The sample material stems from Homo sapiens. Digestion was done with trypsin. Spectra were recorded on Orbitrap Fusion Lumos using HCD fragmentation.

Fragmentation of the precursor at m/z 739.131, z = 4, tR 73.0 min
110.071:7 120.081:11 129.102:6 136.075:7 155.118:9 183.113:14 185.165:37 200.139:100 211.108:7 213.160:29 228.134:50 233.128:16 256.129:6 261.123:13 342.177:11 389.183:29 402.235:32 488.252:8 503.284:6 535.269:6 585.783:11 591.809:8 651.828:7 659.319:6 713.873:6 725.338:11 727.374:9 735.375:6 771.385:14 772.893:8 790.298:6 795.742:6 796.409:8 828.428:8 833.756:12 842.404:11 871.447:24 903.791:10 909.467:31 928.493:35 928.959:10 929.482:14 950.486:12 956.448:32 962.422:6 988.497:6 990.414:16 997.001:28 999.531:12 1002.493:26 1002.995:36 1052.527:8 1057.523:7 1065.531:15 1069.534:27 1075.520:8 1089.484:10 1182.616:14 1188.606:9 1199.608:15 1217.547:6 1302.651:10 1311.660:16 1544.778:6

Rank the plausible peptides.
NLNLNAALHPDEINIEILNDSHTPGTK (confidence 99%)

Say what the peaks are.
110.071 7 Imm-H
120.081 11 ?
129.102 6 y1-H2O+
136.075 7 ?
155.118 9 ?
183.113 14 ?
185.165 37 ?
200.139 100 a2+
211.108 7 b2-NH3+
213.160 29 ?
228.134 50 b2+
233.128 16 ?
256.129 6 int. TPG
261.123 13 ?
342.177 11 b3+
389.183 29 ?
402.235 32 y4+
488.252 8 ?
503.284 6 y5+
535.269 6 y10++
585.783 11 ?
591.809 8 y11++
651.828 7 b12++
659.319 6 ?
713.873 6 ?
725.338 11 ?
727.374 9 y7+
735.375 6 ?
771.385 14 ?
772.893 8 ?
790.298 6 ?
795.742 6 y22+++
796.409 8 ?
828.428 8 ?
833.756 12 y23+++
842.404 11 y8+
871.447 24 y24+++
903.791 10 ?
909.467 31 y25+++
928.493 35 ?
928.959 10 ?
929.482 14 ?
950.486 12 ?
956.448 32 y9+
962.422 6 ?
988.497 6 y18-NH3++
990.414 16 ?
997.001 28 y18++
999.531 12 b18++
1002.493 26 ?
1002.995 36 ?
1052.527 8 ?
1057.523 7 ?
1065.531 15 y19++
1069.534 27 y10+
1075.520 8 ?
1089.484 10 ?
1182.616 14 y11+
1188.606 9 ?
1199.608 15 ?
1217.547 6 ?
1302.651 10 b12+
1311.660 16 y12+
1544.778 6 ?